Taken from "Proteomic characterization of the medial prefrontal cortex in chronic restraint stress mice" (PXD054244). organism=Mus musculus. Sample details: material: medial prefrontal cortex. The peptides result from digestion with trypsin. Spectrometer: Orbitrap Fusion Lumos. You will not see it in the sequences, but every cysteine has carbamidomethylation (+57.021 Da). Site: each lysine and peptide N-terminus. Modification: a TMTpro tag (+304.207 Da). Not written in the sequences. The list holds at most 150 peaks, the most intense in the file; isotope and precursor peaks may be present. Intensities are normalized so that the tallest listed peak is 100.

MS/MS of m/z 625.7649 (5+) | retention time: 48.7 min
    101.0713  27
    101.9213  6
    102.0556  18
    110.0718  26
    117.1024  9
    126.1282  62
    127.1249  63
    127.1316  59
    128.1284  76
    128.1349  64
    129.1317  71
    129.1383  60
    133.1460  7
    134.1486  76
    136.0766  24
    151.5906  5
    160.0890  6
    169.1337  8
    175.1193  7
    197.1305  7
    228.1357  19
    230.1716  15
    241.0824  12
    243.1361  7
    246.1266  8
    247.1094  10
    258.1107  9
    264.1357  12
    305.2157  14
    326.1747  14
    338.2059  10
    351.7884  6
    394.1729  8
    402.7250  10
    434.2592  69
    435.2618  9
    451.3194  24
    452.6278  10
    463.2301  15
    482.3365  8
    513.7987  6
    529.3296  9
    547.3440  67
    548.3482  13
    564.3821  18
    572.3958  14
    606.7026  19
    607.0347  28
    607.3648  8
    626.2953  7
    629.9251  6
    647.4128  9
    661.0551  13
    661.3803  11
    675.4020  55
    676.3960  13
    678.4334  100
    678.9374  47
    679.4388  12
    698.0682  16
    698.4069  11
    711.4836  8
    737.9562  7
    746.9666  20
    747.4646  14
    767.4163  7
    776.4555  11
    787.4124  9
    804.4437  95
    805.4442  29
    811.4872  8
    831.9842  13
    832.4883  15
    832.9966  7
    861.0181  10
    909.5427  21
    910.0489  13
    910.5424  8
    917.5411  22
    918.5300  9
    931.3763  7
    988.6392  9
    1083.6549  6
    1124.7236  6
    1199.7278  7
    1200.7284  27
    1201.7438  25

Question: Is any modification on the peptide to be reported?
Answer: None to report.

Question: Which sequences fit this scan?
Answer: ELQELVQYPVEHPDKFLK, secure

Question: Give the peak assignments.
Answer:
678.4334 y6^2
804.4437 b4
128.1284 reporter
134.1486 reporter
129.1317 reporter
434.2592 b1
547.3440 b2
128.1349 reporter
127.1249 reporter
126.1282 reporter
129.1383 reporter
127.1316 reporter
675.4020 b3
678.9374 y6^2 isotope
805.4442 b4 isotope
607.0347 y10^3 isotope
101.0713 imm Q
110.0718 imm H
136.0766 imm Y
451.3194 y1
917.5411 b5
909.5427 y10^2
746.9666 y7^2
228.1357 internal VQ
606.7026 y10^3
102.0556 imm E
463.2301 internal PVEH
572.3958 y4^2
326.1747 internal PVE
747.4646 y7^2 isotope
305.2157 cleaved tag
548.3482 b2 isotope
910.0489 y10^2 isotope
661.0551 y11^3
679.4388 y6^2 2nd isotope
776.4555 a4
861.0181 y9^2
452.6278 y6^3
529.3296 b2-H2O
435.2618 b1 isotope
787.4124 b4-NH3
647.4128 a3
258.1107 internal QE
811.4872 y8^2
169.1337 internal PV-CO
910.5424 y10^2 2nd isotope
607.3648 y10^3 2nd isotope
711.4836 y3
737.9562 y7-H2O^2
197.1305 internal PV
243.1361 internal EL
133.1460 reporter

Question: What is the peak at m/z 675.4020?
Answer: m/z 675.4020 represents b3, namely the first 3 residues (ELQ), charge 1+.

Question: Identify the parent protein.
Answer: Transitional endoplasmic reticulum ATPase (Vcp, Q01853), residues 488 to 505.

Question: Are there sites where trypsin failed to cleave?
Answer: Missed sites: 1, after K15.